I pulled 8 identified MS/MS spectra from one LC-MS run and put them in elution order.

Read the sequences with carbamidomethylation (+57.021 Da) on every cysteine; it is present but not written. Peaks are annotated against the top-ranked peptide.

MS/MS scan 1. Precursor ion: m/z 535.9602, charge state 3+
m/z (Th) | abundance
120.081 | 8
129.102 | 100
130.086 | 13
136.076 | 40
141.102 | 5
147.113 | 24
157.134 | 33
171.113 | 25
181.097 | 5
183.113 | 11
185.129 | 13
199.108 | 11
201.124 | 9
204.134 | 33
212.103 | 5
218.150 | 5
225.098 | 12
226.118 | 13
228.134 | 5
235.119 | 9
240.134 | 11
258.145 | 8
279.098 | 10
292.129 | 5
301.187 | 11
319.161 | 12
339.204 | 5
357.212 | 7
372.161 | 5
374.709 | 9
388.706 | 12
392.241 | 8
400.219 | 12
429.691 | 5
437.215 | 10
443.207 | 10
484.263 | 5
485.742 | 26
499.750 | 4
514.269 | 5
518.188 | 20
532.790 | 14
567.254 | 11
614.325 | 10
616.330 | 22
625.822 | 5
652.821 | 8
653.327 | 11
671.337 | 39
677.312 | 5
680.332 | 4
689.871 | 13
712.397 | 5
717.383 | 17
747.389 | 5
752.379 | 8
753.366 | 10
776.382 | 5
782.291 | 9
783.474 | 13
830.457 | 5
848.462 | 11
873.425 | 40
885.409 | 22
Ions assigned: {"147.113": "y1", "204.134": "y2", "319.161": "y3", "616.330": "y6", "717.383": "y7", "830.457": "y8", "484.263": "y9^2", "532.790": "y10^2", "625.822": "y12^2", "689.871": "y13^2", "228.134": "b2", "388.706": "b7^2", "129.102": "y1-H2O", "130.086": "y1-NH3", "400.219": "y4-H2O", "339.204": "b3-NH3"}
Top candidate: INKGEPHITPTVDGK
Certainty: 0.99
Lower-ranked matches: none
Elemental formula: C70H116N20O23 | Precursor mass error: +4.1 ppm | Cleavages seen: 10 of 14 | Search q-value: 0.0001 | Source protein: Macrophage mannose receptor 1-like (NEMVEDRAFT_v1g196785, A7RGD7)

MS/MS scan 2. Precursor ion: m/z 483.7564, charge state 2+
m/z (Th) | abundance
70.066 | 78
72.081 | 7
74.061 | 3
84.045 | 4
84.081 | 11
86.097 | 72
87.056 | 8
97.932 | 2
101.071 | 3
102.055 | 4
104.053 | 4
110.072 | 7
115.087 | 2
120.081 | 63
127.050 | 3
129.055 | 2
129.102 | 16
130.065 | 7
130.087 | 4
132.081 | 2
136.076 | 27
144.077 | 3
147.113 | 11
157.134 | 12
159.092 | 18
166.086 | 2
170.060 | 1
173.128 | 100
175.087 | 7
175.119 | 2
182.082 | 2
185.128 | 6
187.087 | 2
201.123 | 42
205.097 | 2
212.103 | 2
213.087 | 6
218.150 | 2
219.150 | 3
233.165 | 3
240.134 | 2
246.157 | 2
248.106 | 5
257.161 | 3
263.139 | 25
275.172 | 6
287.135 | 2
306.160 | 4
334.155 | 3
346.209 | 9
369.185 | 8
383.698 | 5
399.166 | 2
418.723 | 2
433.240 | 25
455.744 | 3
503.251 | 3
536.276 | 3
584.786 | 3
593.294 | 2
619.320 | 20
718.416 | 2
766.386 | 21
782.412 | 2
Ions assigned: {"147.113": "y1", "218.150": "y2", "275.172": "y3", "346.209": "y4", "433.240": "y5", "619.320": "y6", "766.386": "y7", "383.698": "y7^2", "201.123": "b2", "129.102": "y1-H2O", "130.087": "y1-NH3", "257.161": "y3-H2O", "173.128": "a2", "287.135": "internal SAGA", "306.160": "internal FW-CO", "334.155": "internal FW", "84.081": "Imm-K-NH3", "86.097": "Imm-L/I", "120.081": "Imm-F", "159.092": "Imm-W"}
Top candidate: SLFWSAGAK
Certainty: 0.99
Lower-ranked matches: none
Elemental formula: C46H67N11O12 | Precursor mass error: +1.2 ppm | Cleavages seen: 7 of 8 | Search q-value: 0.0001

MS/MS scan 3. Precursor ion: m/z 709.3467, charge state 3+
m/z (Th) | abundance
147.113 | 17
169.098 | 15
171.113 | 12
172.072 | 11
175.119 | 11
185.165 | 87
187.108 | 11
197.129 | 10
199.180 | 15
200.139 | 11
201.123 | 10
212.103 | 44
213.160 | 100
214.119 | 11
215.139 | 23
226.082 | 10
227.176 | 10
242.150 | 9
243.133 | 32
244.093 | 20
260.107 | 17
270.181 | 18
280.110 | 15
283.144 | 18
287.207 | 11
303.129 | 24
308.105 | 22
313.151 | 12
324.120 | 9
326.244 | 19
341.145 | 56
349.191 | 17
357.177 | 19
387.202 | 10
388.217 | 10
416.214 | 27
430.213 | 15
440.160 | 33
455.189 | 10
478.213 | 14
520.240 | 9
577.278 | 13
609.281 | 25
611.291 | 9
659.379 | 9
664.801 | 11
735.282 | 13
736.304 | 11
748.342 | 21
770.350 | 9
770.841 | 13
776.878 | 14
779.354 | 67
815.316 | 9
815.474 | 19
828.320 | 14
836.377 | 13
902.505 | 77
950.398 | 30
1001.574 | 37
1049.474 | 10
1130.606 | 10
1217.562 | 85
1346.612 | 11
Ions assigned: {"147.113": "y1", "349.191": "y3", "611.291": "y5", "748.342": "y6", "950.398": "y8", "1049.474": "y9", "1217.562": "y11", "609.281": "y11^2", "1346.612": "y12", "779.354": "y14^2", "836.377": "y15^2", "213.160": "b2", "326.244": "b3", "664.801": "y12-H2O^2", "770.350": "y14-H2O^2", "770.841": "y14-NH3^2", "185.165": "a2", "341.145": "internal ENP", "357.177": "internal LEN", "455.189": "internal ENPN"}
Top candidate: VLLENPNEPAVSDHFDAMK
Certainty: 0.99
Lower-ranked matches: none
Elemental formula: C93H144N24O31S | Precursor mass error: +1.5 ppm | Cleavages seen: 12 of 18 | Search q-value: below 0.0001 | Source protein: Vinculin (NEMVEDRAFT_v1g245872, A7SKI3)

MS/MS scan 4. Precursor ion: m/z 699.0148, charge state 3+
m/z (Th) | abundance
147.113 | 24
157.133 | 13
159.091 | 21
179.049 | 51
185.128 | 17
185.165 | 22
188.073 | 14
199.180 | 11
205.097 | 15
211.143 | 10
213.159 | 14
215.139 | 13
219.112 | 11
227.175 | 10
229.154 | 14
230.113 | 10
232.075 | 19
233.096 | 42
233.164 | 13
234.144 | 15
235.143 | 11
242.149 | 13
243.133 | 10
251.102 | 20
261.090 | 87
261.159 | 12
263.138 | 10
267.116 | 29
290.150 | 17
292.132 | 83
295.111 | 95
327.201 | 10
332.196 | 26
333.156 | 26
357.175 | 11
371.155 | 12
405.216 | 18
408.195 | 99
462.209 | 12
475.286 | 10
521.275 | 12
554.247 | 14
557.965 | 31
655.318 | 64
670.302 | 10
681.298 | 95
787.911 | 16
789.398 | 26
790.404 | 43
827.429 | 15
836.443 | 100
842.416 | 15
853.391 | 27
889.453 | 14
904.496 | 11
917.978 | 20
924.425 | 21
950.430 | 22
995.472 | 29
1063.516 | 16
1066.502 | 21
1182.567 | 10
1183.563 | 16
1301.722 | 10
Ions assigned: {"147.113": "y1", "1301.722": "y12", "787.911": "y15^2", "836.443": "y16^2", "557.965": "y16^3", "917.978": "y17^2", "261.090": "b2", "827.429": "y16-H2O^2", "233.096": "a2"}
Top candidate: MEYPGTDGLEVAKDEVTLK
Certainty: 0.90
Lower-ranked matches: none
Elemental formula: C91H147N21O33S | Precursor mass error: +1.7 ppm | Cleavages seen: 5 of 18 | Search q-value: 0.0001 | Source protein: Uncharacterized protein (NEMVEDRAFT_v1g245481, A7SIF6)

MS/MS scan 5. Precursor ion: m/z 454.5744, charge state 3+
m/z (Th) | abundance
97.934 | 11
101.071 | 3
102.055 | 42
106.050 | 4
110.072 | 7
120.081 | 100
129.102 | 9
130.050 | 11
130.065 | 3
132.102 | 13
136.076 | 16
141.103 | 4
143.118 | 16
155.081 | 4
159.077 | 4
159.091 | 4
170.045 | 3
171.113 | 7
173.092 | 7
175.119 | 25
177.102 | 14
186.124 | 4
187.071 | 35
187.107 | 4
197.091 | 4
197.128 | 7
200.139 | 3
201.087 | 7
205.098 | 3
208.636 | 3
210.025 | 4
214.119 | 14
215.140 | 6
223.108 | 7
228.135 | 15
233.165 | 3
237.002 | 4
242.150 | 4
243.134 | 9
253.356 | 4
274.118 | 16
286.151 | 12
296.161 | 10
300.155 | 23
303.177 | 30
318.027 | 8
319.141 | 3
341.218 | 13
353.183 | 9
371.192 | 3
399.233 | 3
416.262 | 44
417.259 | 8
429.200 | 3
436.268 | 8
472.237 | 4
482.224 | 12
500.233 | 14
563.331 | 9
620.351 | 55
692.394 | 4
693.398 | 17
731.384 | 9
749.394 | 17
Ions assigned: {"175.119": "y1", "303.177": "y2", "416.262": "y3", "208.636": "y3^2", "563.331": "y4", "620.351": "y5", "749.394": "y6", "201.087": "b2", "371.192": "b4", "500.233": "b5", "286.151": "y2-NH3", "399.233": "y3-NH3", "731.384": "y6-H2O", "296.161": "b3-H2O", "353.183": "b4-H2O", "482.224": "b5-H2O", "102.055": "a1", "173.092": "a2", "472.237": "a5", "143.118": "internal LG-CO", "159.077": "internal GE-CO", "171.113": "internal LG", "177.102": "internal GF-CO", "187.071": "internal GE", "205.098": "internal GF", "215.140": "internal EI-CO", "242.150": "internal LQ", "243.134": "internal EI", "300.155": "internal LGE", "429.200": "internal GEIE", "101.071": "Imm-Q", "120.081": "Imm-F"}
Top candidate: EALGEIEGFLQR
Certainty: 0.99
Lower-ranked matches: none
Elemental formula: C60H96N16O20 | Precursor mass error: +2.0 ppm | Cleavages seen: 9 of 11 | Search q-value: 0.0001 | Source protein: C2 domain-containing protein (NEMVEDRAFT_v1g50268, A7SHC0)

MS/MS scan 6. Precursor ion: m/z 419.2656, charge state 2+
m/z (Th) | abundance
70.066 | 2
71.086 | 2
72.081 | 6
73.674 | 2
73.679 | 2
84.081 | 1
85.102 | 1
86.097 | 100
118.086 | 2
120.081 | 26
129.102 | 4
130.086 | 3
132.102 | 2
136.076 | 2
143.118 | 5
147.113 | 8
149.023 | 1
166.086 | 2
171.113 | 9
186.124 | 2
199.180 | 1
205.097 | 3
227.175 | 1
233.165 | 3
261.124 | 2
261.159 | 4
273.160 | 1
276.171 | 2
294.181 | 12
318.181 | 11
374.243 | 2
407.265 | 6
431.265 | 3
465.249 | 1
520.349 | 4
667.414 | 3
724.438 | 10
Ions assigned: {"147.113": "y1", "294.181": "y2", "407.265": "y3", "520.349": "y4", "667.414": "y5", "724.438": "y6", "171.113": "b2", "318.181": "b3", "431.265": "b4", "129.102": "y1-H2O", "130.086": "y1-NH3", "276.171": "y2-H2O", "143.118": "a2", "199.180": "internal LL-CO", "205.097": "internal GF", "227.175": "internal LL", "233.165": "internal FL-CO", "261.159": "internal FL", "374.243": "internal FLL", "84.081": "Imm-K-NH3", "86.097": "Imm-L/I", "120.081": "Imm-F"}
Top candidate: LGFLLFK
Certainty: 0.99
Lower-ranked matches: none
Elemental formula: C44H68N8O8 | Precursor mass error: +0.8 ppm | Cleavages seen: 6 of 6 | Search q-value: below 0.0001 | Source protein: G protein-coupled receptor kinase (NEMVEDRAFT_v1g246204, A7SMJ7)

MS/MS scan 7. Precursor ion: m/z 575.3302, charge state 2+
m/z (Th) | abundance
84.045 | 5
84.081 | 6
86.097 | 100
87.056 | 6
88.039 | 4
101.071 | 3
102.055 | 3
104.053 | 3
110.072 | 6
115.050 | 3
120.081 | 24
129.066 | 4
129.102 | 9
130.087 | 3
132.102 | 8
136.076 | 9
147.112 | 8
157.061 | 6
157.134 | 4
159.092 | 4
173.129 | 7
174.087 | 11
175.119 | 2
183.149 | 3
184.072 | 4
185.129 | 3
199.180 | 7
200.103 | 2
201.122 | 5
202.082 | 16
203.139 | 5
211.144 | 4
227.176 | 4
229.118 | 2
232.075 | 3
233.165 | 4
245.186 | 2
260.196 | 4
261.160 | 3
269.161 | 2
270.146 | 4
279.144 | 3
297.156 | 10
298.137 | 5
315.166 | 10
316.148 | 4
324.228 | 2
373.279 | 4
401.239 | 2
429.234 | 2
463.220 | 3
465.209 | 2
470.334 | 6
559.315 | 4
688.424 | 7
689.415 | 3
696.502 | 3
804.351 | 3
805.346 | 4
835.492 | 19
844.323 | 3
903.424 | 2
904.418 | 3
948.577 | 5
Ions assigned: {"147.112": "y1", "260.196": "y2", "373.279": "y3", "688.424": "y6", "835.492": "y7", "948.577": "y8", "202.082": "b2", "315.166": "b3", "129.102": "y1-H2O", "130.087": "y1-NH3", "184.072": "b2-H2O", "297.156": "b3-H2O", "298.137": "b3-NH3", "87.056": "a1", "174.087": "a2", "173.129": "internal SI-CO", "199.180": "internal LL-CO", "201.122": "internal SI", "227.176": "internal LL", "229.118": "internal DL", "233.165": "internal IF-CO", "261.160": "internal IF", "316.148": "internal LSD", "429.234": "internal LSDL", "463.220": "internal FLSD", "84.081": "Imm-K-NH3", "86.097": "Imm-L/I", "88.039": "Imm-D", "120.081": "Imm-F"}
Top candidate: NSIFLSDLLK
Certainty: 0.99
Lower-ranked matches: none
Elemental formula: C53H88N12O16 | Precursor mass error: +1.5 ppm | Cleavages seen: 6 of 9 | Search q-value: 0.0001 | Source protein: Acetoacetyl-CoA synthetase (NEMVEDRAFT_v1g170196, A7SG02)

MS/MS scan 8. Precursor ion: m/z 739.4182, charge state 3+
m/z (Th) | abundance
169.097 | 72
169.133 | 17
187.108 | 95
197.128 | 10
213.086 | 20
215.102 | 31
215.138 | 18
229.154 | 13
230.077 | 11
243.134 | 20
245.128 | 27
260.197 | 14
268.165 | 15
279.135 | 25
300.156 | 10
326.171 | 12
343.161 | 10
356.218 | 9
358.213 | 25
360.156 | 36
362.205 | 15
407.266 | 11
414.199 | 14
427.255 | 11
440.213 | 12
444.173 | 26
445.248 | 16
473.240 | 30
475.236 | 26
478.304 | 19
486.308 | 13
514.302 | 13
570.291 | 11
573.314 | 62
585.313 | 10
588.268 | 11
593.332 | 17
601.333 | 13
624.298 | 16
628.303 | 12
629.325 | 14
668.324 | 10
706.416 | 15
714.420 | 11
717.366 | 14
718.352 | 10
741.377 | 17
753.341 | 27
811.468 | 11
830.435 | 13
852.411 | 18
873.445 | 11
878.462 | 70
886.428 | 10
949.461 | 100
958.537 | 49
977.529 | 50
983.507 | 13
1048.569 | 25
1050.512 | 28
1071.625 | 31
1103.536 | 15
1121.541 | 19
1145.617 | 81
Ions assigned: {"260.197": "y2", "407.266": "y3", "478.304": "y4", "593.332": "y5", "706.416": "y6", "878.462": "y8", "977.529": "y9", "1048.569": "y10", "1145.617": "y11", "573.314": "y11^2", "486.308": "b4", "811.468": "b7", "958.537": "b8", "1071.625": "b9", "268.165": "internal PAV", "300.156": "internal IDA", "326.171": "internal IPD", "343.161": "internal AVGD", "358.213": "internal PFI", "360.156": "internal PDF", "440.213": "internal PAVGD", "473.240": "internal FIPD", "570.291": "internal PFIPD", "717.366": "internal PFIPDF"}
Top candidate: LKPFIPDFIPAVGDIDAFIK
Certainty: 0.99
Lower-ranked matches: none
Elemental formula: C109H166N22O27 | Precursor mass error: +1.6 ppm | Cleavages seen: 12 of 19 | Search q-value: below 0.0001 | Source protein: Intraflagellar transport protein 46 homolog (NEMVEDRAFT_v1g174974, A7SW83)
Likely interfering peptide: DVNDIALIELATPVEFDSAGK, charge 3, m/z 739.72; its peaks: b2 215.102, y4 362.205, b4 444.173, y6 624.298, b7 741.377, y7 753.341, y8 852.411, y9 949.461, b9 983.507, y10 1050.512, y11 1121.541

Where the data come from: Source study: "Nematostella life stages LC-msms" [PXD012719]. Sample source (organism): Nematostella vectensis. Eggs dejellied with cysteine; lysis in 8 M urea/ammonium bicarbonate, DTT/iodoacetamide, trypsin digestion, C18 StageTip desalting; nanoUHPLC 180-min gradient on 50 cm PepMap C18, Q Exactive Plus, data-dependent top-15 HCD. Digestion was done with trypsin. The fragments were produced by HCD.